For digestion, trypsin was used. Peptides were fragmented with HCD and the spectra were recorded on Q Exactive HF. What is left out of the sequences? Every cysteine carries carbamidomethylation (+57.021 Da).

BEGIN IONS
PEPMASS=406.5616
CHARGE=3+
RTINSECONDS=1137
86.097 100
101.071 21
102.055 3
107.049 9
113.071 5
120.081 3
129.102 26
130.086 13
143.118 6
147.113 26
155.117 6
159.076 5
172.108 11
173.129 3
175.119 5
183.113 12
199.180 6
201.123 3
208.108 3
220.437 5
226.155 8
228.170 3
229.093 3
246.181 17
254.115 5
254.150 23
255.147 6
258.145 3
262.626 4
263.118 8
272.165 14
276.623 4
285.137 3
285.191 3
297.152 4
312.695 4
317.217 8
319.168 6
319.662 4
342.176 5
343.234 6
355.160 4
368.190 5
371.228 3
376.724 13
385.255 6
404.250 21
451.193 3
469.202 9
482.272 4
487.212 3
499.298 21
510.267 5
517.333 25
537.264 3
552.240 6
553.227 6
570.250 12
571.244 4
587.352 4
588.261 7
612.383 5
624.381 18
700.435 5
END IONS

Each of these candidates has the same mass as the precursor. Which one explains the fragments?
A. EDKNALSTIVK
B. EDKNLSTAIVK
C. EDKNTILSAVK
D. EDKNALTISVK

Candidate C, EDKNTILSAVK. A count of matched b and y ions gives 3 for A, 3 for B, 7 for C and 3 for D.

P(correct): 0.99
Annotation: 86.097: L/I immonium, 102.055: a1+, 129.102: y1-H2O+, 130.086: y1-NH3+, 147.113: y1+, 159.076: int SA, 173.129: int LS-CO, 183.113: int LS-H2O, 201.123: int LS, 228.170: y2-H2O+, 246.181: y2+, 258.145: int SAV, 317.217: y3+, 355.160: b3-H2O+, 371.228: int LSAV, 404.250: y4+, 469.202: b4-H2O+, 487.212: b4+, 517.333: y5+, 570.250: b5-H2O+, 588.261: b5+